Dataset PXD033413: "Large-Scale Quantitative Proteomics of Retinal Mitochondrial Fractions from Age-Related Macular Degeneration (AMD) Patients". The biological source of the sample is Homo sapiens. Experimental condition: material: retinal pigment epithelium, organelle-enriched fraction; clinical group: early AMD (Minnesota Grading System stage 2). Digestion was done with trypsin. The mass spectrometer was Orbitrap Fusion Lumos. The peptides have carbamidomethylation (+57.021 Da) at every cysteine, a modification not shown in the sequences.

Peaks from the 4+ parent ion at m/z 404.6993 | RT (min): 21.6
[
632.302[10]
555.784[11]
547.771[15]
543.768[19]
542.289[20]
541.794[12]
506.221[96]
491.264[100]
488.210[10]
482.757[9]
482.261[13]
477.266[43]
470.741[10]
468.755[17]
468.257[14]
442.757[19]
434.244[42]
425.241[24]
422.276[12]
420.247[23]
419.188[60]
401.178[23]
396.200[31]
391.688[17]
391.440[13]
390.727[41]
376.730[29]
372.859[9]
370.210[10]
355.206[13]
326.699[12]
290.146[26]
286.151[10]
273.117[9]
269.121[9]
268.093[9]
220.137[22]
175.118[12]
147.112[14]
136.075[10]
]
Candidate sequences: {"LRRPEGASNESERD": "near certain, 99%"}
Modified residues: none | Formula: C63H106N24O26 | Calculated monoisotopic mass: 1614.7710 Da | Intensity explained: 57% | Bond coverage: 9 of 13 | Protein: Peroxisomal membrane protein PEX14 (PEX14, O75381) | Position in protein: 364-377 | Taxon: Homo sapiens
Marked peaks:
b9²⁺	491.264
y4	506.221
y3	419.188
b8²⁺	434.244
b7²⁺	390.727
y2	290.146
b8-H2O²⁺	425.241
y3-H2O	401.178
b9-H2O²⁺	482.261
b6²⁺	355.206
b5²⁺	326.699
b4³⁺	175.118
b10²⁺	555.784
internal ER	286.151
y4-H2O	488.210
y2-NH3	273.117
b9-NH3²⁺	482.757